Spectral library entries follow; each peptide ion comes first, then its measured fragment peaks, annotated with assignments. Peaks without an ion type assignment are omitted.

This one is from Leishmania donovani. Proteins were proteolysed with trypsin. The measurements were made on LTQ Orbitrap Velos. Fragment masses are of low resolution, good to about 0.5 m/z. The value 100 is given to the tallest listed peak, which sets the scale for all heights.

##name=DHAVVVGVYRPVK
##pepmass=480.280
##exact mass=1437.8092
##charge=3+
#MZ;intensity;ion
147.1;26;y1
253.1;100;b2
324.1;44;b3
405.2;21;b4-18
423.2;50;b4
499.3;21;y4
504.3;20;b5-18
522.2;52;b5
660.3;22;b7-18
662.4;91;y5
678.4;32;b7
761.5;26;y6
818.5;68;y7
//
Estimated confidence: 99%

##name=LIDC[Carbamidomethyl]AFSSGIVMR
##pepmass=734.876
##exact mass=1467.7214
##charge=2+
#MZ;intensity;ion
306.2;17;y2
405.2;30;y3
573.3;15;b5
575.4;29;y5
662.4;46;y6
702.2;10;b6-18
749.3;82;y7
807.4;13;b7
894.4;11;b8
896.4;100;y8
967.6;30;y9
1064.5;20;b10
1127.5;11;y10
1163.5;19;b11
1242.5;23;y11
//
Estimated confidence: 85%
Competing matches: LLDC[Carbamidomethyl]AFSSGIVMR (prob. 10%)

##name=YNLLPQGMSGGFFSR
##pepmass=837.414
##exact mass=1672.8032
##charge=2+
#MZ;intensity;ion
278.1;14;b2
391.2;19;b3
476.3;8;a4
487.2;2;b4-17
504.3;8;b4
613.4;2;y5
670.4;2;y6
757.4;6;y7
889.4;3;a8
917.5;2;b8
945.4;8;y9
1061.5;2;b10
1170.5;100;y11
1283.6;6;y12
//
Estimated confidence: 99%

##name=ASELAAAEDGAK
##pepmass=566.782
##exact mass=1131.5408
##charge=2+
#MZ;intensity;ion
288.2;16;b3
383.2;17;b4-18
401.2;22;b4
472.3;34;b5
519.3;47;y5
525.3;47;b6-18
590.3;50;y6
614.4;22;b7
661.3;100;y7
732.4;66;y8
840.5;16;b9-18
845.5;19;y9
//
Estimated confidence: 99%

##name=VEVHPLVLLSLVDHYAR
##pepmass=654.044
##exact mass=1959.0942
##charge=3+
#MZ;intensity;ion
310.2;37;b3-18
409.3;18;y3
465.2;17;b4
499.3;17;y13^3+
546.1;70;y4
661.3;48;y5
748.7;100;y13^2+
760.3;58;y6
887.7;30;b8
960.6;76;y8
//
Estimated confidence: 99%

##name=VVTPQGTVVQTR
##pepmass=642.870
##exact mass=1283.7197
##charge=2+
#MZ;intensity;ion
300.1;32;b3
369.2;18;a4
397.2;16;b4
493.5;48;y9^2+
503.3;33;y4
543.7;35;y10^2+
683.5;17;b7
760.4;28;y7
888.4;20;y8
968.5;29;y9-17
985.6;100;y9
991.4;18;b10-18
1086.6;22;y10
//
Estimated confidence: 99%